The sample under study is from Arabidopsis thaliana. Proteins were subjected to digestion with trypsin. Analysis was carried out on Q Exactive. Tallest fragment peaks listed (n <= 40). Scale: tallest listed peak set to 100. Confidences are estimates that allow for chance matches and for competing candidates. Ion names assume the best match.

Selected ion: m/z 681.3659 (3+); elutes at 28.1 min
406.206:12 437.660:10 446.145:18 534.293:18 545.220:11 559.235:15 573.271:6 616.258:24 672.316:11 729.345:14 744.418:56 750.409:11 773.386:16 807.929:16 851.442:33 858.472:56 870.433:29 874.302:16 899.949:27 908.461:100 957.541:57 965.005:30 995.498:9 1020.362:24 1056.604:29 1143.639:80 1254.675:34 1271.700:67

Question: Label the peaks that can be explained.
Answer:
  534.293 y5
  858.472 y8
  957.541 y9
  1056.604 y10
  1143.639 y11
  1271.700 y12
  750.409 y14++
  807.929 y15++
  851.442 y16++
  908.461 y17++
  965.005 y18++
  672.316 b6
  1254.675 y12-NH3
  899.949 y17-NH3++

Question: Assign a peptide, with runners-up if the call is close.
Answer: IINSDEVQSVVNPIKDGSK, 99%

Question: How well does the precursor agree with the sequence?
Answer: We calculate m/z 681.3637, so the error is +3.3 ppm.

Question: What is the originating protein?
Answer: Large ribosomal subunit protein uL4y (RPL4D, P49691), residues 299 to 317 (not unique: other genes encoding it, 3).

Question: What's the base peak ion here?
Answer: m/z 908.461 = y17++; the last 17 residues (NSDEVQSVVNPIKDGSK), charge 2+.

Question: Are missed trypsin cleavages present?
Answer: Total missed: 1 (after K15).